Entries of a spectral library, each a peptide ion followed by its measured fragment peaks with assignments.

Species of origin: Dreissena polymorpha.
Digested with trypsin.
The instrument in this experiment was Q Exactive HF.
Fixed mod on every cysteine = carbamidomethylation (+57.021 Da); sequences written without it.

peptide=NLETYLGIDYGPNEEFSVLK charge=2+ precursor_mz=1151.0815
	175.118   30
	183.112   12
	183.148   11
	197.127   15
	200.139   63 [a2]
	201.123   14
	202.082   11
	204.085   28
	212.102   35 [int. PN]
	213.086   41
	228.134   93 [b2]
	237.123   13
	240.133   10
	260.195   30 [y2]
	281.123   40
	286.144   10
	299.134   46
	326.171   11
	343.234   54
	357.176   42 [b3]
	376.146   11
	394.208   13
	440.213   41 [b4-H2O]
	441.204   26 [b4-NH3]
	446.299   24 [y4]
	458.224   35 [b4]
	470.188   14 [int. PNEE]
	489.233   13
	603.278   14 [b5-H2O]
	604.273   14
	618.250   13
	630.345   12
	717.323   13
	722.399   11 [y6]
	757.361   13
	800.407   10
	883.498   14
	1042.518   11
	1062.540   49 [y9]
	1119.567   77 [y10]
	1120.586   43
	1245.590   28
	1246.578   60
	1282.631   67 [y11]
	1320.687   14
	1345.666   14
	1394.227   12
	1397.640   76 [y12]
	1457.611   11
	1458.681   29
	1471.784   11
	1472.790   13
	1510.738   14 [y13]
	1511.739   24 [y13 13C]
	1567.763   100 [y14]
	1569.757   34
	1572.748   13
	1584.880   10
	1642.800   36
	1670.813   51
	1672.849   32
	1680.824   33 [y15]
	1681.851   29
	2211.018   10
Reliability: 0.90